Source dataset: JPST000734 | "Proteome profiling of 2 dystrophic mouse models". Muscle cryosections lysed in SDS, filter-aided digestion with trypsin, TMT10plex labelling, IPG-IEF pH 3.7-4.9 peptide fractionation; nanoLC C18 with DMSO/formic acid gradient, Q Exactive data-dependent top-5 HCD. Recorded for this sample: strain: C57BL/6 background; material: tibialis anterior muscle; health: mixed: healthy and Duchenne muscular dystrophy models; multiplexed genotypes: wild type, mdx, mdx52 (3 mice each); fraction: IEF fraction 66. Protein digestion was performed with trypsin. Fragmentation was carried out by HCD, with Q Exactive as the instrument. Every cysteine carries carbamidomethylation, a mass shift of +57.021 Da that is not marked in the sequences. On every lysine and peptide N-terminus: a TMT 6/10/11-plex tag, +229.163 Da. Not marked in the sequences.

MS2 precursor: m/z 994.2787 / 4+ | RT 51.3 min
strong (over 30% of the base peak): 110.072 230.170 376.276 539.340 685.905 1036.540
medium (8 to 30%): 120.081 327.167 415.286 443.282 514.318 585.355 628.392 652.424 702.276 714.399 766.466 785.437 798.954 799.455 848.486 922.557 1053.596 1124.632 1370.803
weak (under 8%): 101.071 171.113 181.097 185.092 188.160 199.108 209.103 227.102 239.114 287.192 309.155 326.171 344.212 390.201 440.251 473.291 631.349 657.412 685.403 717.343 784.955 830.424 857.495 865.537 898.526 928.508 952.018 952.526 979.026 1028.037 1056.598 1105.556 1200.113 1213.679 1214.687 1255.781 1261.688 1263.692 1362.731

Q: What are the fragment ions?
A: y1 at 376.276, y2 at 539.340, y3 at 652.424, y4 at 766.466, y5 at 865.537, y6 at 922.557, y7 at 1053.596, y8 at 1124.632, y9 at 1261.688, y9 2+ at 631.349, y10 at 1362.731, y15 2+ at 952.018, b1 at 287.192, b2 at 344.212, b3 at 443.282, b4 at 514.318, b5 at 585.355, b6 at 714.399, b7 at 785.437, b8 at 898.526, b9 at 1255.781, b9 2+ at 628.392, b10 at 1370.803, b10 2+ at 685.905, b12 2+ at 798.954, b13 2+ at 848.486, b14 2+ at 928.508, b15 2+ at 979.026, b16 2+ at 1036.540, a3 at 415.286, internal VA at 171.113, internal PT-H2O at 181.097, internal PT at 199.108, internal HA at 209.103, internal PE at 227.102, internal TH at 239.114, internal PTQ-H2O at 309.155, internal PEV at 326.171, internal PTQ at 327.167, internal PTQL at 440.251, internal KD at 473.291, internal ALKD at 657.412, internal PEVCTD at 702.276, immonium Q at 101.071, immonium H at 110.072, whole tag at 230.170, b12 2+ isotope at 799.455, y15 2+ isotope at 952.526

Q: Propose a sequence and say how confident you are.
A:
1. GGVAAEALKDPEVCTDPTQLTTHAMGVNIYK - near certain

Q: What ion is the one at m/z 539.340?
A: m/z 539.340 is y2: the last 2 residues (YK), charge 1+.

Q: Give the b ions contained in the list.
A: b1, b2, b3, b4, b5, b6, b7, b8, b9, b10, b12, b13, b14, b15 and b16.

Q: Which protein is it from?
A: Large ribosomal subunit protein mL54 (Mrpl54, Q9CPW3), residues 46 to 76.